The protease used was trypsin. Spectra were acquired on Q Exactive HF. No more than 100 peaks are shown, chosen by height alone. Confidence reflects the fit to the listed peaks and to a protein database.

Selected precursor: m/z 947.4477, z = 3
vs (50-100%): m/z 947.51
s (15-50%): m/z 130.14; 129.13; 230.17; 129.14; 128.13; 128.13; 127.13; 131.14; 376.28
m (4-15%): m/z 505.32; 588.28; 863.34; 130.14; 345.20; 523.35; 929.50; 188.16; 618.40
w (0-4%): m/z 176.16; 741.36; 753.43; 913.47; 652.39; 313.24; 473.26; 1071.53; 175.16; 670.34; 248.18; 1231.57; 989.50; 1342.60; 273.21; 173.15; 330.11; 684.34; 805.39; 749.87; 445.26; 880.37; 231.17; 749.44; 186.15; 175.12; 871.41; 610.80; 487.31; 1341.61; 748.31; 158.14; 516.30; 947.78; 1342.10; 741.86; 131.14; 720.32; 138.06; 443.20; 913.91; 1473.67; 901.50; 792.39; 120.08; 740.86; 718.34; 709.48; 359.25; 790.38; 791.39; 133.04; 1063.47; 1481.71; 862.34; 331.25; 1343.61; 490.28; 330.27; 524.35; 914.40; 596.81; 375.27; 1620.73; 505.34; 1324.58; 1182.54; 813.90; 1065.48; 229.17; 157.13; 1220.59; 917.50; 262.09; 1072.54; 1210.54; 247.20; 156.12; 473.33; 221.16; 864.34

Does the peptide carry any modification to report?
Yes. Reportable: a TMT 6/10/11-plex tag on the N-terminus, carbamidomethylation on C4, a TMT 6/10/11-plex tag on K6, carbamidomethylation on C10, carbamidomethylation on C13 and a TMT 6/10/11-plex tag on K17.

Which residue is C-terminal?
Lysine (K)

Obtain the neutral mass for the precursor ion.
Applying (m/z − 1.00728) × 3 yields 2839.321 Da.

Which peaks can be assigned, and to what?
immonium F: 120.08
reporter ion: 127.13
reporter ion: 128.13
reporter ion: 128.13
reporter ion: 129.13
reporter ion: 129.14
reporter ion: 130.14
reporter ion: 130.14
reporter ion: 131.14
reporter ion: 131.14
immonium C(cam): 133.04
intact tag: 230.17
intact tag M+1: 231.17
internal TC(cam): 262.09
b1: 345.20
y1-NH3: 359.25
y1: 376.28
a2: 445.26
b2: 473.26
y2: 523.35
y2 M+1: 524.35
b3: 588.28
b6(2+): 610.80
y3: 652.39
b7(2+): 684.34
a4: 720.32
b8(2+): 741.36
b8(2+) M+1: 741.86
b4: 748.31
y4: 753.43
b9(2+): 805.39
b5: 863.34
b5 M+1: 864.34
y5: 913.47
b11(2+): 913.91
y12(2+): 989.50
y7: 1071.53
y7 M+1: 1072.54
b6: 1220.59
y8: 1231.57
y9-H2O: 1341.61
y9-H2O M+1: 1342.60
y9-H2O M+2: 1343.61
y10: 1473.67
b8: 1481.71
y11: 1620.73

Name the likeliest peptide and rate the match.
  (tmt)-DQDC(cam)DK(tmt)FNQC(cam)GTC(cam)TEFK(tmt) (prob. 99%)

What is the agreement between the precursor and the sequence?
Computed m/z 947.4467, giving +1.0 ppm error.

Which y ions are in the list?
y1, y2, y3, y4, y5, y7, y8, y10, y11 and y12.

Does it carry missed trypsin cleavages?
Yes, 1; the enzyme did not cut after K6.

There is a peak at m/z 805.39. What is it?
m/z 805.39: b9(2+), the first 9 residues (DQDCDKFNQ), charge 2+.